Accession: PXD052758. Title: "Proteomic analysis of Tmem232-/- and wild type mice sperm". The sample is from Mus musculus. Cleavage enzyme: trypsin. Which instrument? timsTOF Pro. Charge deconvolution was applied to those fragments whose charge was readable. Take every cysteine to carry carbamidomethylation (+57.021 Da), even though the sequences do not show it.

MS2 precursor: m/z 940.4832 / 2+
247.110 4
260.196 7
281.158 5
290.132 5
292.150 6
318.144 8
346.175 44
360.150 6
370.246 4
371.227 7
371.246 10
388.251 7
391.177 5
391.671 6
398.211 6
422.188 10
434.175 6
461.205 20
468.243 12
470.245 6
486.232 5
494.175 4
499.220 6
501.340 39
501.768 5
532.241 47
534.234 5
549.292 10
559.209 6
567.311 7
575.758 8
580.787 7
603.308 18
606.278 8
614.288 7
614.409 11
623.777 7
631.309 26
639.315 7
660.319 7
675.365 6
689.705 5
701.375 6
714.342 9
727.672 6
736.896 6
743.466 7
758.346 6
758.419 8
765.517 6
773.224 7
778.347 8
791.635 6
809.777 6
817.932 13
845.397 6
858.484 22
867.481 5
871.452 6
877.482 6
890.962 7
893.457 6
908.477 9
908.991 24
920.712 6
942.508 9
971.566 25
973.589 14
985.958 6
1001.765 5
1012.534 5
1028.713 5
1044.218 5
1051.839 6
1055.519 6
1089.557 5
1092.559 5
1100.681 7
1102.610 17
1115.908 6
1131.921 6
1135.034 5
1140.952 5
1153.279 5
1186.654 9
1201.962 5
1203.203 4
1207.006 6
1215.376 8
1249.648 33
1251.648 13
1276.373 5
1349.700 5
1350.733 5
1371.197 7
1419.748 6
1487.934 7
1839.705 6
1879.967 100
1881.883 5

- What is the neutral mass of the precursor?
  Take the m/z, subtract 1.00728, multiply what remains by 2, and you get 1878.952 Da.

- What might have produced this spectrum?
  M[Oxidation]VVDAVM[Oxidation]MLDELLQLK
Probability: 99%

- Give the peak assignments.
  247.110 [b2]; 260.196 [y2]; 318.144 [internal-AVM[Oxidation]]; 346.175 [b3]; 371.227 [y3-NH3]; 388.251 [y3]; 461.205 [b4]; 468.243 [b5-CH4SO]; 501.340 [y4]; 532.241 [b5]; 567.311 [b6-CH4SO]; 631.309 [b6]; 701.375 [y12-H2O 2+]; 714.342 [b7-CH4SO]; 743.466 [y6]; 778.347 [b7]; 858.484 [y7]; 908.477 [precursor-CH4SO 2+]; 971.566 [y8]; 1102.610 [y9]; 1249.648 [y10]; 1419.748 [y12]

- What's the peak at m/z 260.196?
  At m/z 260.196: y2, corresponding to the last 2 residues (LK), charge 1+.

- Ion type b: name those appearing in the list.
  b2, b3, b4, b5, b6 and b7.

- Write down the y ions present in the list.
  y2, y3, y4, y6, y7, y8, y9, y10 and y12.

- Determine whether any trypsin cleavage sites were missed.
  Missed sites: 0.